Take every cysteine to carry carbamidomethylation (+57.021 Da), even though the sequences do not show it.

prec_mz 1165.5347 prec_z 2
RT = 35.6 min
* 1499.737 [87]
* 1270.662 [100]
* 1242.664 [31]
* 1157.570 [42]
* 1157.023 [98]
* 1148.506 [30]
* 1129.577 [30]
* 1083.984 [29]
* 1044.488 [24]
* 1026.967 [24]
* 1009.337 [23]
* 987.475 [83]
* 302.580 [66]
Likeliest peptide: KVESEREEGLLNDNNNNNNQ
Conf.: 90%
Monoisotopic mass: 2329.0531 Da | Precursor error: +0.8 ppm | Explained intensity: 82% | Backbone bonds with an ion: 5 of 19 | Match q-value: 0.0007 | Organism: Cajanus cajan | Stretches of unproven order: K1-E8, N12-D13, N14-Q20
Annotated peaks: 987.48: b8, 1026.97: b18-NH3^2, 1044.49: b9, 1083.98: b19-NH3^2, 1129.58: a10, 1157.02: prec-NH3^2, 1157.57: b10, 1242.66: a11, 1270.66: b11, 1499.74: b13

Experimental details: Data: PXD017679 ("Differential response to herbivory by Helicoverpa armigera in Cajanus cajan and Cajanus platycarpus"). Derived from Cajanus cajan. Recorded for this sample: material: leaf. Proteolysis: trypsin. Source instrument: Q Exactive HF.